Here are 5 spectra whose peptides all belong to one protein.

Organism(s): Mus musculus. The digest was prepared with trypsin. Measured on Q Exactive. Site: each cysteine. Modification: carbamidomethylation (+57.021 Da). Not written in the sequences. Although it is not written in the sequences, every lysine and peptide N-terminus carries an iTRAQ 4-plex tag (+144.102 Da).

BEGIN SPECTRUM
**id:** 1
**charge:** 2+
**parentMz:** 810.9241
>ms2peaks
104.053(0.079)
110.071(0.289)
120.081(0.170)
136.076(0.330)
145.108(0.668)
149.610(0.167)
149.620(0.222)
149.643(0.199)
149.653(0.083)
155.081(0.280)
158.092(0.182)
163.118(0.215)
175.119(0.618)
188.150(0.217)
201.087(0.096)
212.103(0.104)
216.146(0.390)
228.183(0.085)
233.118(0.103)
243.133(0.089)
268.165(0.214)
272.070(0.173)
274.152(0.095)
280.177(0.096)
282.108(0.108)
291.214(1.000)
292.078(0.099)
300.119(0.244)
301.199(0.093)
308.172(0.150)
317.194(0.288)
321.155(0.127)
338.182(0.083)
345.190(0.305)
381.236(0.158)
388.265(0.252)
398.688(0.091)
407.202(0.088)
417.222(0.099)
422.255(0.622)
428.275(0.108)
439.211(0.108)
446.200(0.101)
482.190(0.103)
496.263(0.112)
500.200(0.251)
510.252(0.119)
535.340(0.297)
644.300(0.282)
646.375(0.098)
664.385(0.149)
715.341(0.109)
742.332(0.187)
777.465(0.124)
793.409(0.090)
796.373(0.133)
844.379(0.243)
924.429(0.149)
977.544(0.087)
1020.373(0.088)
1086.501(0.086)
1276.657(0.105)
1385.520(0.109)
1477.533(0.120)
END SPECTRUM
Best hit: AEPSDAELEIMK
Confidence: very high
Peak annotations:
ion	m/z
Imm-M	104.053
tag ion	145.108
a(1)	188.150
b(1)	216.146
internal-PSD-H2O	282.108
y(1)	291.214
internal-PSD	300.119
a(2)	317.194
b(2)	345.190
y(2)	422.255
internal-PSDAE	500.200
y(3)	535.340
b(5)	644.300
y(4)-H2O	646.375
y(4)	664.385
b(6)	715.341
y(5)	777.465
b(7)	844.379
y(7)	977.544
b(9)	1086.501
y(10)	1276.657

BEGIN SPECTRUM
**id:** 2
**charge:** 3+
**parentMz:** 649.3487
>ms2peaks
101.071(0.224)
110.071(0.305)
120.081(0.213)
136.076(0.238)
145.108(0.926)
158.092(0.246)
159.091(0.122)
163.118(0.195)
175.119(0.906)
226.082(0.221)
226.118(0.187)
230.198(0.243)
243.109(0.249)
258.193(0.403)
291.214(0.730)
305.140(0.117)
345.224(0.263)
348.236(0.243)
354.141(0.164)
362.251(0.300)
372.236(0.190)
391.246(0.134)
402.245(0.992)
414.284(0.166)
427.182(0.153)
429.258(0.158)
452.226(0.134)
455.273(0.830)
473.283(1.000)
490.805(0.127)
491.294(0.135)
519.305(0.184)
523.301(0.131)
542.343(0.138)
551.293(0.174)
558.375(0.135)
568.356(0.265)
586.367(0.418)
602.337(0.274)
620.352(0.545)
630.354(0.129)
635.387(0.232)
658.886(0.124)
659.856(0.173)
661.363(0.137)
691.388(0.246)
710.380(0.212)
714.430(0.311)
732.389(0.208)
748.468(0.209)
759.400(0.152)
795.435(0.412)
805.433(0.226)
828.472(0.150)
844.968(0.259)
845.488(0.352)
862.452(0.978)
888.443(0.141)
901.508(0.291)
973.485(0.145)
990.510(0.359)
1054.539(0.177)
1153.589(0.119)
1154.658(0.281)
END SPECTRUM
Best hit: LNTLQNQQGNAFQGLR
Confidence: very high
Peak annotations:
ion	m/z
Imm-Q	101.071
Imm-F	120.081
tag ion	145.108
y(1)-NH3	158.092
y(1)	175.119
a(1)	230.198
internal-QN	243.109
b(1)	258.193
y(3)	345.224
b(2)	372.236
b(3)-H2O	455.273
b(3)	473.283
a(4)	558.375
b(4)-H2O	568.356
b(4)	586.367
y(5)	620.352
y(6)	691.388
b(5)	714.430
y(7)	805.433
b(6)	828.472
y(8)	862.452
y(9)-NH3	973.485
y(9)	990.510

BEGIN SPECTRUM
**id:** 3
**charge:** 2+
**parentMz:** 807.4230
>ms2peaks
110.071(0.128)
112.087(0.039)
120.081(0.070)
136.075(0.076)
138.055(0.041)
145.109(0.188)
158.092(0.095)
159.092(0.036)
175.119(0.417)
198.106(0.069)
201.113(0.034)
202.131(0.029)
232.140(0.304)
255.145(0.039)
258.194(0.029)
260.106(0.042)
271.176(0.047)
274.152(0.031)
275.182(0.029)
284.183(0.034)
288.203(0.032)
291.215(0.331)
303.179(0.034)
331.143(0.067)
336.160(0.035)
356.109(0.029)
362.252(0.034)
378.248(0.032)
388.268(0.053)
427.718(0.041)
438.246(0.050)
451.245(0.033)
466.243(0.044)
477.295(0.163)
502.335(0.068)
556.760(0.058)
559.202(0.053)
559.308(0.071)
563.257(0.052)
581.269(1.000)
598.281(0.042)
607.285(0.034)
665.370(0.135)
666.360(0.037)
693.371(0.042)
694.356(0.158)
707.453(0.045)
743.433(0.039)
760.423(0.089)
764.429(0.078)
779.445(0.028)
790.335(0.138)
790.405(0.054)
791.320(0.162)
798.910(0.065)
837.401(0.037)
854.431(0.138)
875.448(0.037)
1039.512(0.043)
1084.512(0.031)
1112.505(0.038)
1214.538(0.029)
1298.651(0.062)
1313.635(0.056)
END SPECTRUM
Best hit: RFQYDEETLLR
Confidence: very high
Peak annotations:
ion	m/z
Imm-R-NH3	112.087
Imm-F	120.081
Imm-Y	136.075
tag ion	145.109
y(1)-NH3	158.092
y(1)	175.119
y(2)-NH3	271.176
y(2)	288.203
b(5)²⁺	427.718
y(4)	502.335
b(7)²⁺	556.760
b(3)-NH3	559.308
b(8)-H2O²⁺	598.281
b(8)²⁺	607.285
y(6)	760.423
parent-NH3²⁺	798.910
b(5)-NH3	837.401
b(5)	854.431
y(7)	875.448
a(7)	1084.512
b(7)	1112.505
y(10)	1313.635

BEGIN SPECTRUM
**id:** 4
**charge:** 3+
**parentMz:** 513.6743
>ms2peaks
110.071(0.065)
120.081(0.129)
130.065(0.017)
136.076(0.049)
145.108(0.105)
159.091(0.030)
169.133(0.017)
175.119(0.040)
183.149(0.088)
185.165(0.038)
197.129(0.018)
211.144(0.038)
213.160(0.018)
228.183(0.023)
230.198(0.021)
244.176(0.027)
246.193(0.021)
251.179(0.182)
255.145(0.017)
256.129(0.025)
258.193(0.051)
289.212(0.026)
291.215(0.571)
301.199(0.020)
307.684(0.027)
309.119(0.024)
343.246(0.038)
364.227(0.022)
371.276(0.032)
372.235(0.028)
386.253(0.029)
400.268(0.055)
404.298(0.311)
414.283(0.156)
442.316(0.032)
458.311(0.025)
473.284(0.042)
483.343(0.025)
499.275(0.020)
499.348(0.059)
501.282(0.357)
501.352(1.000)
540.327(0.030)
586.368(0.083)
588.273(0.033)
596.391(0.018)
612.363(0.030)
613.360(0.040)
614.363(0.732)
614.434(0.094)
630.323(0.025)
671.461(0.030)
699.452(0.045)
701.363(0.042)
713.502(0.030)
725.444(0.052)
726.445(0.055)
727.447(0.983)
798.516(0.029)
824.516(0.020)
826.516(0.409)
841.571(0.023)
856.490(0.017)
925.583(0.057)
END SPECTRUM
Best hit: LNELLVVIPLK
Confidence: very high
Peak annotations:
ion	m/z
tag ion	145.108
internal-IP-CO	183.149
internal-LV-CO	185.165
internal-IP	211.144
internal-LV	213.160
a(1)	230.198
y(3)²⁺	251.179
b(1)	258.193
y(1)	291.215
b(2)	372.235
y(2)	404.298
a(3)	473.284
y(3)-H2O	483.343
b(3)	501.282
y(3)	501.352
a(4)	586.368
b(4)	614.363
y(4)	614.434
a(5)	699.452
y(5)	713.502
b(5)	727.447
a(6)	798.516
b(6)	826.516
b(7)	925.583

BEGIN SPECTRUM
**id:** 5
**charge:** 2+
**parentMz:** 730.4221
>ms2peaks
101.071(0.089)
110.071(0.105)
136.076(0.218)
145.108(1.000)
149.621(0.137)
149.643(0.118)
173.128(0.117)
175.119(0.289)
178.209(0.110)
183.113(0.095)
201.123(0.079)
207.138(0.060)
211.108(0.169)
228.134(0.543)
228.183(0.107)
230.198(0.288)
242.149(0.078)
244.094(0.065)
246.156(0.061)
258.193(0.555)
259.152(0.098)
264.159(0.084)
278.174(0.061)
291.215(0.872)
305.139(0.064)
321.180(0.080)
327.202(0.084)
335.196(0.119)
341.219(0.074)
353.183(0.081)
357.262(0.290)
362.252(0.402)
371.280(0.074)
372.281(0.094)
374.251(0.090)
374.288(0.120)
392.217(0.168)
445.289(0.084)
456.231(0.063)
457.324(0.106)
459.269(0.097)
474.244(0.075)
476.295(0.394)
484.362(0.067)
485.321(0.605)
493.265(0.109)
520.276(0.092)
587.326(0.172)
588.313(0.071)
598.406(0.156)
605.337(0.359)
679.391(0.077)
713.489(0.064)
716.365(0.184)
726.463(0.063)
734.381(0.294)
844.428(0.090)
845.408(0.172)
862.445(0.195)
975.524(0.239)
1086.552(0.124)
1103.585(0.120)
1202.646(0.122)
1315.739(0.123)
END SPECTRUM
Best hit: IVQLQEENAK
Confidence: very high
Peak annotations:
ion	m/z
Imm-Q	101.071
tag ion	145.108
internal-VQ	228.134
a(1)	230.198
internal-QL	242.149
internal-EN	244.094
b(1)	258.193
y(1)	291.215
internal-VQL	341.219
b(2)	357.262
y(2)	362.252
a(3)	457.324
y(3)-NH3	459.269
y(3)	476.295
b(3)	485.321
y(4)-H2O	587.326
y(4)-NH3	588.313
b(4)	598.406
y(4)	605.337
y(5)-H2O	716.365
b(5)	726.463
y(5)	734.381
y(6)-H2O	844.428
y(6)-NH3	845.408
y(6)	862.445
y(7)	975.524
y(8)-NH3	1086.552
y(8)	1103.585
y(9)	1202.646

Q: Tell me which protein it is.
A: Cilia- and flagella-associated protein 44 (Cfap44, E9Q5M6).